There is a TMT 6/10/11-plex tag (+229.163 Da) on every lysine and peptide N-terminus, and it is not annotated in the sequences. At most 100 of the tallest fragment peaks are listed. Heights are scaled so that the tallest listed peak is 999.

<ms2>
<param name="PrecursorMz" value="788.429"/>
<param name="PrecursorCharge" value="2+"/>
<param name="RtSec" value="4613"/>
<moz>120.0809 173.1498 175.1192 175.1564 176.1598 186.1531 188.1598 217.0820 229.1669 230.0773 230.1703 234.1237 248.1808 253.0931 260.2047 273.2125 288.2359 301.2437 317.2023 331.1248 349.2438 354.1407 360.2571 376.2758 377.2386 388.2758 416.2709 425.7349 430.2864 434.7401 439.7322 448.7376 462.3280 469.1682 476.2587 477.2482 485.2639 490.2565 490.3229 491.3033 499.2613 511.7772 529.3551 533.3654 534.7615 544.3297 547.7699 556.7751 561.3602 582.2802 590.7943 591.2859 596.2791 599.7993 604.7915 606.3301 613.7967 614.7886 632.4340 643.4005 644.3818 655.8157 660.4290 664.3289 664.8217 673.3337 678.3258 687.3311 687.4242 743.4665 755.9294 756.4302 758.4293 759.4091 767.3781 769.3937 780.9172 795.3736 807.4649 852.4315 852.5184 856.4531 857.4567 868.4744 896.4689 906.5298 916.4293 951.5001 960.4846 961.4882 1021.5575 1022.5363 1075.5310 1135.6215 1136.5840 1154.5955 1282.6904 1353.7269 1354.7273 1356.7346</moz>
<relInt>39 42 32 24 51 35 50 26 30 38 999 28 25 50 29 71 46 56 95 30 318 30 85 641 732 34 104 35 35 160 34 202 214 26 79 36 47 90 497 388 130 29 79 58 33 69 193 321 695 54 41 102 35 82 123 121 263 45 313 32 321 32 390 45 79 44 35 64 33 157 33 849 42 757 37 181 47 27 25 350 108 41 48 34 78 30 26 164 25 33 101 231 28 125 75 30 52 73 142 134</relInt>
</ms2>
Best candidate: FIAVM(ox)YDDK - 0.99
PTMs: oxidation on M5
Protein match: AT21416p (Past1, Q8T8W3)
Location: 100-108
Protein's organism: Drosophila melanogaster
Measured neutral mass: 1574.843 Da
Order not shown by the fragments: none
What each peak is: [(120.0809, "Imm-F"), (230.1703, "cleaved tag"), (349.2438, "a1"), (376.2758, "y1"), (377.2386, "b1"), (462.3280, "a2"), (490.3229, "b2"), (491.3033, "y2"), (533.3654, "a3"), (534.7615, "y7-H2O++"), (561.3602, "b3"), (606.3301, "y3"), (632.4340, "a4"), (660.4290, "b4"), (743.4665, "b5-CH4SO"), (756.4302, "parent-CH4SO++"), (769.3937, "y4"), (807.4649, "b5"), (852.4315, "y5-CH4SO"), (906.5298, "b6-CH4SO"), (916.4293, "y5"), (951.5001, "y6-CH4SO"), (1021.5575, "b7-CH4SO"), (1022.5363, "y7-CH4SO"), (1135.6215, "y8-CH4SO"), (1136.5840, "b8-CH4SO")]
Looks chimeric with: SINVDSDNLGMEGPSPLTER/3 at m/z 787.39, with y1 175.1192, b2 430.2864, b3 544.3297, b4 643.4005, b5 758.4293, y8 856.4531, b7 960.4846

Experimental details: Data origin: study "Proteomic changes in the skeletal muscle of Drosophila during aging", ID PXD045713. The sample originates from Drosophila melanogaster. Experimental condition: run type: fraction series; strain: w1118; material: thorax (skeletal muscle), male; mixed conditions: age 1 week and 8 weeks; fraction: 7. Protein cleavage by trypsin. Note that the data were acquired on Orbitrap Fusion with HCD fragmentation.